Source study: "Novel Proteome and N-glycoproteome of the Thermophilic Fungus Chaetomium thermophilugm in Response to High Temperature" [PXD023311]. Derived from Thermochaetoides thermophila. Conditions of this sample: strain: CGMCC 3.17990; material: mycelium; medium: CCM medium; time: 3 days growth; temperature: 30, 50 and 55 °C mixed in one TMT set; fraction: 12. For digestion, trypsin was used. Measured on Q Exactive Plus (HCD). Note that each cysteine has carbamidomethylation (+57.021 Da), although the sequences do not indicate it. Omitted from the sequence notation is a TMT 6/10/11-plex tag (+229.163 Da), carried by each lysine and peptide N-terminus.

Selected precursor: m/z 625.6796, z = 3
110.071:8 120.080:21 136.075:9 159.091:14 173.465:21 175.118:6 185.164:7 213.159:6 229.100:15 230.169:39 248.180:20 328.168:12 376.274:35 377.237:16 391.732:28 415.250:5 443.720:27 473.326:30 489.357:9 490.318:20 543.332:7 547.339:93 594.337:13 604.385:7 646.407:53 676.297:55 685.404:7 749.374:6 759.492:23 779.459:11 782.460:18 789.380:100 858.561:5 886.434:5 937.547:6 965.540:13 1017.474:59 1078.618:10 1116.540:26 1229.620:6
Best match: DSEDIPMVIVGNK
Confidence in the match: 99%
PTMs: only the fixed ones
Calculated mass: 1874.0225 Da
Error: -2.9 ppm
Source protein: Putative GTP-binding protein (CTHT_0013010, G0S1B5)
Protein positions: 105-117
Organism: Chaetomium thermophilum
Neutral mass: 1874.017 Da
Fragment ions:
376.274 y1
490.318 y2
547.339 y3
646.407 y4
759.492 y5
858.561 y6
676.297 b4
789.380 b5
886.434 b6
1017.474 b7
1116.540 b8
1229.620 b9
185.164 internal-VI-28
213.159 internal-VI
229.100 internal-PM
328.168 internal-PMV
230.169 whole tag